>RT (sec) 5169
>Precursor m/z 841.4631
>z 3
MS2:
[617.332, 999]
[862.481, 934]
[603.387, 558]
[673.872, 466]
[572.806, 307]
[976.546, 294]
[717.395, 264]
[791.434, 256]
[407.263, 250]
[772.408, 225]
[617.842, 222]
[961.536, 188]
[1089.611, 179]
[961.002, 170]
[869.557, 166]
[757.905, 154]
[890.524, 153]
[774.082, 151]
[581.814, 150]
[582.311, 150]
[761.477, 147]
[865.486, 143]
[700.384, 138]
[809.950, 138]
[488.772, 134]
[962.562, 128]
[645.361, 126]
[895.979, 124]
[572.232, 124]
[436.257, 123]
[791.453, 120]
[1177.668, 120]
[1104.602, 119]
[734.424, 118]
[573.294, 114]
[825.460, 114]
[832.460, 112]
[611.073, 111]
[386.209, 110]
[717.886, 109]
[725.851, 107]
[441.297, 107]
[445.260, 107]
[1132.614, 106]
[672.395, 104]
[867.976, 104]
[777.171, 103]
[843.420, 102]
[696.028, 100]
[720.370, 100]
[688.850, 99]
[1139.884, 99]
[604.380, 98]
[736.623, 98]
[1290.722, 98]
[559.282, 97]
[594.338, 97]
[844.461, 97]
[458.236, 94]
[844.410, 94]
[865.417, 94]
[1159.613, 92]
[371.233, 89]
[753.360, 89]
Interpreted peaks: y3 = 407.263, b8-H2O^2 = 436.257, b8^2 = 445.260, internal SWAL = 458.236, b9^2 = 488.772, b10-H2O^2 = 572.806, b10^2 = 581.814, b10^2+i = 582.311, y5 = 603.387, b11^2 = 617.332, y12^2 = 645.361, b12^2 = 673.872, b13^2 = 717.395, y6 = 734.424, b14-H2O^2 = 772.408, y7 = 791.453, y8 = 862.481, y9 = 961.536, b9 = 976.546, y10 = 1089.611, y11-NH3 = 1159.613
Possible sequences:
#1 HVVTPLLESWALSQVAGMPVFLK (firm)
PTMs: none
Elemental formula: C119H188N28O30S
Precursor mass error: -3.7 ppm
Backbone bonds with an ion: 12 of 22
Source protein: Serine dehydratase-like (SDSL, Q96GA7)
Location: 15-37
Species: Homo sapiens
Neutral mass: 2521.367 Da
Order not fixed by the main ion series: H1-E8, P19-V20, F21-K23

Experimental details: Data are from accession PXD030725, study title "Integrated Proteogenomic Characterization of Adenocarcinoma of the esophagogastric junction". The origin of the sample is Homo sapiens. Recorded for this sample: material: esophagogastric junction tissue. Proteolytic enzyme: trypsin. Run on autoflex.